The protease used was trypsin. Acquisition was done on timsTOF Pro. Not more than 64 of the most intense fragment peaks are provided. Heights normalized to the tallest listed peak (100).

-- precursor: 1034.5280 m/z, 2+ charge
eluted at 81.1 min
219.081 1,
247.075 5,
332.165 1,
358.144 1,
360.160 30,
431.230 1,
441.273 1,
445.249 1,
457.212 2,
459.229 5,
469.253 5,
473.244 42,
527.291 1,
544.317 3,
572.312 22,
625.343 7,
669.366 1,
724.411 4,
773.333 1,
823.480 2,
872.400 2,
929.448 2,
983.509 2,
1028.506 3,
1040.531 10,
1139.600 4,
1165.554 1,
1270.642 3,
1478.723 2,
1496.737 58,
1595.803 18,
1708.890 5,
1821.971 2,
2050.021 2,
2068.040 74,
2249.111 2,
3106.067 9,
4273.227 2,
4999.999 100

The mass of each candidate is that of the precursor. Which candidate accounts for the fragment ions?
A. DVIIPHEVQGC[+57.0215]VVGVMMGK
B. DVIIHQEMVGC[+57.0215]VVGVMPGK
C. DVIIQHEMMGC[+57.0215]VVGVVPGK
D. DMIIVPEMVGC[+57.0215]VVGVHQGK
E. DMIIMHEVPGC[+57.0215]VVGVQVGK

D; DMIIVPEMVGC[+57.0215]VVGVHQGK. b and y ions with a match: 2 for A, 1 for B, 1 for C, 18 for D and 6 for E.

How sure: 99%
Explained peaks: 219.081: a2, 247.075: b2, 332.165: a3, 358.144: int(PEM), 360.160: b3, 445.249: a4, 457.212: int(VPEM), 469.253: y4, 473.244: b4, 544.317: a5, 572.312: b5, 625.343: y6, 669.366: b6, 724.411: y7, 823.480: y8, 929.448: b8, 983.509: y9, 1040.531: y10, 1139.600: y11, 1270.642: y12, 1478.723: y14-H2O, 1496.737: y14, 1595.803: y15, 1708.890: y16, 1821.971: y17, 2068.040: prec